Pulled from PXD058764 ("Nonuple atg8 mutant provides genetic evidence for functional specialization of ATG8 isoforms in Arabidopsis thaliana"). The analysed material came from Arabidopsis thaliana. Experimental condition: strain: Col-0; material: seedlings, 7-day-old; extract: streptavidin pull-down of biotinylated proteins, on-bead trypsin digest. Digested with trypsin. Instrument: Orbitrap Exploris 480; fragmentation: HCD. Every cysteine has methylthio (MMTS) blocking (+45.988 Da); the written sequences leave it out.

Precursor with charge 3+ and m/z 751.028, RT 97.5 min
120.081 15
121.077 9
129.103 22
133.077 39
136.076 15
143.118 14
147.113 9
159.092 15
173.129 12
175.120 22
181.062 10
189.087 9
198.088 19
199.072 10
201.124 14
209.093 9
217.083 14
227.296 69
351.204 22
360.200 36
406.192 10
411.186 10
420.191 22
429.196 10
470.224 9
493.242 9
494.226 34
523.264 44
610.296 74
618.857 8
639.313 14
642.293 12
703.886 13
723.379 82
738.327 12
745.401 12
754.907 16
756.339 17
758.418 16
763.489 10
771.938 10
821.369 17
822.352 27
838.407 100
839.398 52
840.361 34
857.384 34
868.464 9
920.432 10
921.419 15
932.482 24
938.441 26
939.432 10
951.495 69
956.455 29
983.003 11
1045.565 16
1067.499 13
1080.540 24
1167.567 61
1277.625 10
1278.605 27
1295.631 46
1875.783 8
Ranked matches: {"QPGLDMNTVQSELDLSYGQR": "high"}
Calculated mass: 2250.0587 Da
Backbone bonds with an ion: 13 of 19
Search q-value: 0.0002
Measured neutral mass: 2250.062 Da
Residues whose order the peaks leave open: Q1-M6, G18-Q19
Fragment ions: 136.076 is Imm-Y; 173.129 is int. TV-CO; 175.120 is y1; 189.087 is int. SE-CO; 199.072 is int. SE-H2O; 201.124 is int. TV; 209.093 is b2-NH3; 217.083 is int. SE; 360.200 is y3; 493.242 is b5-H2O; 494.226 is b5-NH3; 523.264 is y4; 610.296 is y5; 639.313 is y11-H2O++; 642.293 is b6; 723.379 is y6; 738.327 is b7-H2O; 756.339 is b7; 838.407 is y7; 840.361 is b8-NH3; 857.384 is b8; 938.441 is b9-H2O; 939.432 is b9-NH3; 951.495 is y8; 956.455 is b9; 1080.540 is y9; 1167.567 is y10; 1277.625 is y11-H2O; 1278.605 is y11-NH3; 1295.631 is y11